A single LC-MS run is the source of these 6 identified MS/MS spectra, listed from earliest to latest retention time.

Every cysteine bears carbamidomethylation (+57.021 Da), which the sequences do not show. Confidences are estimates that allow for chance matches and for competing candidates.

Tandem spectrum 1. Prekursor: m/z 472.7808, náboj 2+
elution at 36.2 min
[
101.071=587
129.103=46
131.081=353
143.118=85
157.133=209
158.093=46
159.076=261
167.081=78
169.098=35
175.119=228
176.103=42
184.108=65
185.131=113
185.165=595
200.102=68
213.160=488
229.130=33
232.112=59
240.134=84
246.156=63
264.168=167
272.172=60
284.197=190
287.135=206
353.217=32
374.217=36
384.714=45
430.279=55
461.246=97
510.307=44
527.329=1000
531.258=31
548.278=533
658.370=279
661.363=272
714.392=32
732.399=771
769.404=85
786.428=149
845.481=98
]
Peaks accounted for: {"y(1)": 175.119, "y(2)": 246.156, "y(4)": 374.217, "y(5)": 461.246, "y(6)": 548.278, "y(7)": 661.363, "y(8)": 732.399, "y(9)": 845.481, "b(2)": 213.160, "b(3)": 284.197, "y(1)-17": 158.093, "y(2)-17": 229.130, "y(8)-18": 714.392, "a(2)": 185.165, "GAA internal": 200.102}
Likeliest peptide: VLAISSGAAR (prob. 0.99)
Mods: none | Theoretical neutral mass: 943.5451 Da | Bond coverage: 8 of 9 | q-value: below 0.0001 | Neutral mass: 943.547 Da
Likely co-fragmented peptide: SAQMPAAIR (2+), giving b(2) 159.076, b(3) 287.135, y(4) 430.279, y(5) 527.329, y(6) 658.370, y(7) 786.428

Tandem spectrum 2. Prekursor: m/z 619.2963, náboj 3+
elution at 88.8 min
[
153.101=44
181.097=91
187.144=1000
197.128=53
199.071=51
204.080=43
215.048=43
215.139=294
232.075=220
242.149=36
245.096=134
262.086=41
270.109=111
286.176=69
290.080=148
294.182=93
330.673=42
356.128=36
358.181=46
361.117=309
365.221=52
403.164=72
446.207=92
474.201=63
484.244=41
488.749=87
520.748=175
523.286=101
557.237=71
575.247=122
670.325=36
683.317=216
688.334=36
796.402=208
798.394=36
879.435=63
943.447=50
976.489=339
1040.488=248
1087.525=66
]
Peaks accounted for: {"y(2)": 294.182, "y(3)": 365.221, "y(5)": 523.286, "y(6)": 683.317, "y(7)": 796.402, "y(9)": 1040.488, "y(9)^2": 520.748, "b(2)": 215.139, "b(3)": 286.176, "b(4)": 446.207, "b(5)": 575.247, "b(6)": 688.334, "y(8)-64": 879.435, "y(9)-64": 976.489, "y(9)-64^2": 488.749, "b(2)-18": 197.128, "b(5)-18": 557.237, "b(6)-18": 670.325, "a(2)": 187.144, "AC-28 internal": 204.080, "AC internal": 232.075, "IQ internal": 242.149, "PM(+15.99) internal": 245.096, "CE-28 internal": 262.086, "CE internal": 290.080, "PM(+15.99)L internal": 358.181, "ACE internal": 361.117, "CEI internal": 403.164, "IACE internal": 474.201}
Likeliest peptide: TIACEIQPM(+15.99)LCGTAFK (prob. 0.99)
Mods: oxidation on M9 | Theoretical neutral mass: 1854.8678 Da | Bond coverage: 11 of 15 | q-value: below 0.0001 | Neutral mass: 1854.867 Da

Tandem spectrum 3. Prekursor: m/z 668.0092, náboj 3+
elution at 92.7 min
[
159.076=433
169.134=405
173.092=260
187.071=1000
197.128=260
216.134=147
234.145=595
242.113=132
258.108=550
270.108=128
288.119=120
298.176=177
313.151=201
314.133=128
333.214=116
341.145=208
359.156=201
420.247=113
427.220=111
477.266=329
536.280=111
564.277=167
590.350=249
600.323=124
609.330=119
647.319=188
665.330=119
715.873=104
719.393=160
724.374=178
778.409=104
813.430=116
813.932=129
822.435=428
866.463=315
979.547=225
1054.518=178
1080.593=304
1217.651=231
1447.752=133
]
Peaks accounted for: {"y(2)": 234.145, "y(3)": 333.214, "y(4)": 420.247, "y(5)": 477.266, "y(6)": 590.350, "y(7)": 719.393, "y(8)": 866.463, "y(9)": 979.547, "y(10)": 1080.593, "y(11)": 1217.651, "y(11)^2": 609.330, "y(13)": 1447.752, "y(13)^2": 724.374, "y(15)^2": 822.435, "b(2)": 187.071, "b(3)": 258.108, "b(4)": 359.156, "y(2)-18": 216.134, "y(11)-18^2": 600.323, "y(15)-18^2": 813.430, "b(4)-18": 341.145, "a(2)": 159.076, "PV-28 internal": 169.134, "AT internal": 173.092, "PV internal": 197.128, "DAT-18 internal": 270.108, "DAT internal": 288.119, "TPV internal": 298.176, "PVTE internal": 427.220, "PVTEH internal": 564.277, "y(15)-18^2 13C": 813.932}
Likeliest peptide: ADATPVTEHTLFEIGSVSK (prob. 0.99)
Mods: none | Theoretical neutral mass: 2001.0055 Da | Bond coverage: 14 of 18 | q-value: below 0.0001 | Neutral mass: 2001.006 Da

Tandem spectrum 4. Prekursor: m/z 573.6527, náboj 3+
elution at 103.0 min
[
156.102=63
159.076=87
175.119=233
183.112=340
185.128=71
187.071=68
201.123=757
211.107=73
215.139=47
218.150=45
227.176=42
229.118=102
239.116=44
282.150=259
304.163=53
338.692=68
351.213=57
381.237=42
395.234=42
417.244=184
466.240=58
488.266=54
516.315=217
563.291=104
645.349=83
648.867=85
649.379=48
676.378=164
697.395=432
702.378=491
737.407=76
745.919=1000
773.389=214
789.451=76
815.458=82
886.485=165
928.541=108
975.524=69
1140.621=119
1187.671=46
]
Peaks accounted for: {"y(1)": 175.119, "y(2)": 304.163, "y(3)": 417.244, "y(4)": 516.315, "y(5)": 645.349, "y(6)": 702.378, "y(7)": 815.458, "y(8)": 928.541, "y(10)": 1140.621, "y(11)^2": 648.867, "y(12)^2": 697.395, "y(13)^2": 745.919, "b(2)": 229.118, "b(6)": 676.378, "b(6)^2": 338.692, "y(13)-17^2": 737.407, "b(2)-18": 211.107, "b(7)-18": 773.389, "b(8)-18": 886.485, "a(2)": 201.123, "GE-28 internal": 159.076, "GE internal": 187.071, "LL internal": 227.176, "PPR internal": 351.213, "PRPD internal": 466.240, "PPRPD internal": 563.291}
Likeliest peptide: EVPPRPDLLGEVLER (prob. 0.99)
Mods: none | Theoretical neutral mass: 1717.9363 Da | Bond coverage: 13 of 14 | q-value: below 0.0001 | Neutral mass: 1717.936 Da

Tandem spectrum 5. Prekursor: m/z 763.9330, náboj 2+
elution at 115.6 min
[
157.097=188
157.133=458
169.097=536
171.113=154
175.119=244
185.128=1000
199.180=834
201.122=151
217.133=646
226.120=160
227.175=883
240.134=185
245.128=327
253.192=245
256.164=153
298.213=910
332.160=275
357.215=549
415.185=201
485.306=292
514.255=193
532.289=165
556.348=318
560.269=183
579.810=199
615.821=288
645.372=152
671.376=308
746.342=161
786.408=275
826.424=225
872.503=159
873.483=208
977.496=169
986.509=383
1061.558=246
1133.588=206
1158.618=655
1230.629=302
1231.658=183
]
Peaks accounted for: {"y(4)": 357.215, "y(5)": 485.306, "y(6)": 556.348, "b(2)": 227.175, "b(3)": 298.213, "y(2)-18": 171.113, "a(2)": 199.180, "PAA internal": 240.134, "PFS internal": 332.160, "PFSLD internal": 560.269}
Likeliest peptide: LLAPFSLDNAKPAAV (prob. 0.90)
Mods: none | Theoretical neutral mass: 1525.8504 Da | Bond coverage: 5 of 14 | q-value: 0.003 | Neutral mass: 1525.851 Da

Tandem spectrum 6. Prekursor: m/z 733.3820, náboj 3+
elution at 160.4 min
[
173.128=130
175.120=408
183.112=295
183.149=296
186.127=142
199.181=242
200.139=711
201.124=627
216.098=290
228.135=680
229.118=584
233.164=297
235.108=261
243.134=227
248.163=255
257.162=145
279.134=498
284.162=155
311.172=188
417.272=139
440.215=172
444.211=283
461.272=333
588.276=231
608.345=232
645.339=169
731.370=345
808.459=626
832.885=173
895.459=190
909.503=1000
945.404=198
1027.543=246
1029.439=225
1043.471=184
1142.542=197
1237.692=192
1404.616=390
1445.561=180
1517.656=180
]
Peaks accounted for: {"y(1)": 175.120, "y(8)": 1029.439, "y(9)": 1142.542, "y(11)": 1404.616, "b(2)": 228.135, "a(2)": 200.139, "a(3)": 257.162}
Likeliest peptide: NLGGIIIIDFIDMENVEHR (prob. 0.90)
Mods: none | Theoretical neutral mass: 2197.1201 Da | Bond coverage: 5 of 18 | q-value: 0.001 | Neutral mass: 2197.124 Da

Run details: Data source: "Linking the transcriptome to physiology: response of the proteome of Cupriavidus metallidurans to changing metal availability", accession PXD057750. Organism(s): Cupriavidus metallidurans CH34. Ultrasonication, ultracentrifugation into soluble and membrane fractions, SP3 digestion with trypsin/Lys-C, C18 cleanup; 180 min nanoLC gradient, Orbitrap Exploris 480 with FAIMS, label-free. Conditions of this sample: medium: Tris-buffered mineral salt medium with sodium gluconate. The peptides come from proteins digested with trypsin. Instrument used: Orbitrap Exploris 480. Fragmentation used: HCD.